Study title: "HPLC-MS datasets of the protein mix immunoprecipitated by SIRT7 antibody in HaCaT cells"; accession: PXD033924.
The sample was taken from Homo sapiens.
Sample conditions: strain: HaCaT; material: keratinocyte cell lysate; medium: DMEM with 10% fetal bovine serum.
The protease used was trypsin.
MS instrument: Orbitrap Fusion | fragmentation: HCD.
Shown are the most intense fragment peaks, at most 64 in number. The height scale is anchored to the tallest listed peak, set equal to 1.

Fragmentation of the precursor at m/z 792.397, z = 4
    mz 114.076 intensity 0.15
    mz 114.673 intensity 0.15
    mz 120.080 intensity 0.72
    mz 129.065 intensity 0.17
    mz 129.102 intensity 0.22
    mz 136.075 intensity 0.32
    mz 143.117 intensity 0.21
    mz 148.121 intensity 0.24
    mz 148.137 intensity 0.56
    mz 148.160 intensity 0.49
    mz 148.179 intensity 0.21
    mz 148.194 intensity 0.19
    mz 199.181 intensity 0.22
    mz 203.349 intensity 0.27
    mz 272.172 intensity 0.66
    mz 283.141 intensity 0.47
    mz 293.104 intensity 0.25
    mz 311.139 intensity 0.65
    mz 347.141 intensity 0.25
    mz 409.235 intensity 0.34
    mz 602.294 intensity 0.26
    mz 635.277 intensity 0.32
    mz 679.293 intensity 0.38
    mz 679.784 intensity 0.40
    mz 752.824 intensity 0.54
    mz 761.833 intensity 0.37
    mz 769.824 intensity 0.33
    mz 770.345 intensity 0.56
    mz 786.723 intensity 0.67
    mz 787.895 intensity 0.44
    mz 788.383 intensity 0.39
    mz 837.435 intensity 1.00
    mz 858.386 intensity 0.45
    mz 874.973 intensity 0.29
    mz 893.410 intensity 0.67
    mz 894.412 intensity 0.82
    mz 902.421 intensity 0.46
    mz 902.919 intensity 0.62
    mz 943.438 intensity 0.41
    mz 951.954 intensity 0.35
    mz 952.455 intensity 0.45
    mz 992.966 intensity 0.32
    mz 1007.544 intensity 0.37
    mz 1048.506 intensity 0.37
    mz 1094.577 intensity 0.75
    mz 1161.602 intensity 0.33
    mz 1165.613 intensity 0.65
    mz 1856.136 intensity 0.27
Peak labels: F immonium 120.080, y2 272.172, y3 409.235, b13-H2O^2 679.293, b13-NH3^2 679.784, b14-H2O^2 752.824, b14^2 761.833, precursor-H2O^4 787.895, y6 837.435, b16-NH3^2 858.386, b17-H2O^2 893.410, b17^2 902.421, b17^2+i 902.919, b18-NH3^2 943.438, b18^2 951.954, b18^2+i 952.455, b19-NH3^2 992.966, y8 1007.544, y9 1094.577, y10 1165.613
Putative peptide: QGEEEVASHHEAAFPIAVVASGIWELHPR (good, 90%)
Modified residues: none
Monoisotopic mass: 3165.5632 Da
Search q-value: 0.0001
Protein's organism: Homo sapiens
Precursor neutral mass: 3165.559 Da
Order not fixed by the main ion series: Q1-F14, P15-A17, G22-I23, W24-L26, P28-R29